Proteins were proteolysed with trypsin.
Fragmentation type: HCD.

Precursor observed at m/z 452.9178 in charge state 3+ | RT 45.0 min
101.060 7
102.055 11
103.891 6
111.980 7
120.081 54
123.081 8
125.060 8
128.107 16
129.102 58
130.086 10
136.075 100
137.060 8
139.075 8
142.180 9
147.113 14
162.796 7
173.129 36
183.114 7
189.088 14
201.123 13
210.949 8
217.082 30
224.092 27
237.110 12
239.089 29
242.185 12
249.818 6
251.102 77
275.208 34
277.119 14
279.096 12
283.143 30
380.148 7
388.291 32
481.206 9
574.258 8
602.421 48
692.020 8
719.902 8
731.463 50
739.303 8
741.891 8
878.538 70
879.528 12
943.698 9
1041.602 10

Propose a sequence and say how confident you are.
1) VTDYFETIIKK (0.99)

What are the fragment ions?
147.113: y1 +K, 275.208: y2 +K, 388.291: y3 +I, 602.421: y5 +TI, 731.463: y6 +E, 878.538: y7 +F, 1041.602: y8 +Y, 201.123: b2 +VT, 129.102: y1-H2O, 130.086: y1-NH3, 183.114: b2-H2O, 173.129: a2, 189.088: internal TD-CO, 217.082: internal TD, 242.185: internal IK, 251.102: internal DY-CO, 277.119: internal FE, 279.096: internal DY, 380.148: internal TDY, 102.055: immonium E, 120.081: immonium F, 136.075: immonium Y

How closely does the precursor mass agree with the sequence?
The m/z calculates to 452.9185, so the error is -1.5 ppm.

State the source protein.
PTS system, beta-glucoside-specific IIABC component, bglF5 (bglF5, Q184X5), residues 69 to 79.

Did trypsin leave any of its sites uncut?
Missed sites: 1, after K10.